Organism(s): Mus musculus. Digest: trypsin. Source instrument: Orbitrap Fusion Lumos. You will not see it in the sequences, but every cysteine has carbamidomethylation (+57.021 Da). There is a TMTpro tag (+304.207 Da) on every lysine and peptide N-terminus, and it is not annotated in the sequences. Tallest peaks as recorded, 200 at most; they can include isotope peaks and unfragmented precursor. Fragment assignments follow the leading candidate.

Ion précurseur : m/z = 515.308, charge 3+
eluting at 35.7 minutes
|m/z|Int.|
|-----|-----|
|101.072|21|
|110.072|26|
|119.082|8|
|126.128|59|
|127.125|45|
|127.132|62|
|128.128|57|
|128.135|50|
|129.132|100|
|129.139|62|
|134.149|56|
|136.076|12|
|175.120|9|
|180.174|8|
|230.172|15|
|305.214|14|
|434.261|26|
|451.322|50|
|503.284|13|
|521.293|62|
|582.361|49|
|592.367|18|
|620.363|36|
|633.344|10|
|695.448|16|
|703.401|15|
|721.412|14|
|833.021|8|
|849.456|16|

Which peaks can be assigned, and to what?
101.072	immonium Q
126.128	tag reporter
127.125	tag reporter
127.132	tag reporter
128.128	tag reporter
128.135	tag reporter
129.132	tag reporter
129.139	tag reporter
134.149	tag reporter
305.214	whole tag
434.261	b1
451.322	y1
503.284	b2-H2O
521.293	b2
582.361	y2
592.367	a3
620.363	b3
695.448	y3
703.401	b4-H2O
721.412	b4
849.456	b5

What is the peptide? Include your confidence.
1. ESVTQIMK - 99%